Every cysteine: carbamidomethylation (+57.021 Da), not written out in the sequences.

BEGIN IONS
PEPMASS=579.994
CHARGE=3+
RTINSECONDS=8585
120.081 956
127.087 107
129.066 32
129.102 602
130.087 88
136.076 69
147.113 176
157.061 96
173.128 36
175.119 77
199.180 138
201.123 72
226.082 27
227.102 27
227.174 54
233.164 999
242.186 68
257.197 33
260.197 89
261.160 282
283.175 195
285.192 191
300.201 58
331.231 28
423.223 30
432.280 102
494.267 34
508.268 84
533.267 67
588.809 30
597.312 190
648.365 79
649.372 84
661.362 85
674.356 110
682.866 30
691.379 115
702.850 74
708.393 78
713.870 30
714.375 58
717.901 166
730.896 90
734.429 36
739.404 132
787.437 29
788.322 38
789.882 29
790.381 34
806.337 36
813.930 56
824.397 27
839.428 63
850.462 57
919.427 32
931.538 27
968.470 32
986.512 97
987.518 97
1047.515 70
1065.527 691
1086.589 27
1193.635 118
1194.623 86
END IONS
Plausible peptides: {"(carb)-FIIKKPEMFETAIK": "98%"}
Modifications: carbamylation on the N-terminus; Formula: C82H132N18O21S; Calculated monoisotopic mass: 1736.9535 Da; Protein: General transcription factor II-I (GTF2I, P78347); Observed mass: 1736.960 Da; Order taken from the database: F1-I2, F9-E10
Fragment annotation: [(147.113, "y(1)"), (260.197, "y(2)"), (331.231, "y(3)"), (432.280, "y(4)"), (708.393, "y(6)"), (839.428, "y(7)"), (968.470, "y(8)"), (1065.527, "y(9)"), (533.267, "y(9) 2+"), (1193.635, "y(10)"), (597.312, "y(10) 2+"), (661.362, "y(11) 2+"), (717.901, "y(12) 2+"), (129.102, "y(1)-H2O"), (130.087, "y(1)-NH3"), (242.186, "y(2)-H2O"), (1047.515, "y(9)-H2O"), (588.809, "y(10)-NH3 2+"), (199.180, "int II-CO"), (227.102, "int PE"), (227.174, "int II"), (257.197, "int KK"), (120.081, "imm F")]

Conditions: The sample analysed here came from Homo sapiens. The sample: strain: LoVo. The sample was digested using trypsin. Fragmentation mode: HCD.